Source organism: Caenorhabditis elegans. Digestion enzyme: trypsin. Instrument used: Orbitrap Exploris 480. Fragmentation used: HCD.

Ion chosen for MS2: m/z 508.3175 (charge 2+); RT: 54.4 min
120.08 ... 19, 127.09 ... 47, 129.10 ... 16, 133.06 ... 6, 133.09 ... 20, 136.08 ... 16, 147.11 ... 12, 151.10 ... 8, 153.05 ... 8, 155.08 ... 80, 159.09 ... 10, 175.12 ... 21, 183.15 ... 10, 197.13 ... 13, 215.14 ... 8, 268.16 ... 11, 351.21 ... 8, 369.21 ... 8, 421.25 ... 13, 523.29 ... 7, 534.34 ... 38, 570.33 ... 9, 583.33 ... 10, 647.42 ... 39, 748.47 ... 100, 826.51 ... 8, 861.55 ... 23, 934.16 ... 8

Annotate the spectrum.
y1+ +R: 175.12
y3+ +FV: 421.25
y4+ +L: 534.34
y5+ +I: 647.42
y6+ +T: 748.47
y7+ +I: 861.55
b2+ +GP: 155.08
b3+ +I: 268.16
b4+ +T: 369.21
a2+: 127.09
int IT-H2O: 197.13
int IT: 215.14
F immonium: 120.08

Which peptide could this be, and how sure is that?
GPITILFVR
Estimated confidence: secure, 99%

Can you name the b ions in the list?
b2, b3 and b4.

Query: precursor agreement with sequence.
We calculate m/z 508.3186, so the error is -2.1 ppm.

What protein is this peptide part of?
Putative protein tag-250 (tag-250, P34344), residues 87 to 95.

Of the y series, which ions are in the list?
y1, y3, y4, y5, y6 and y7.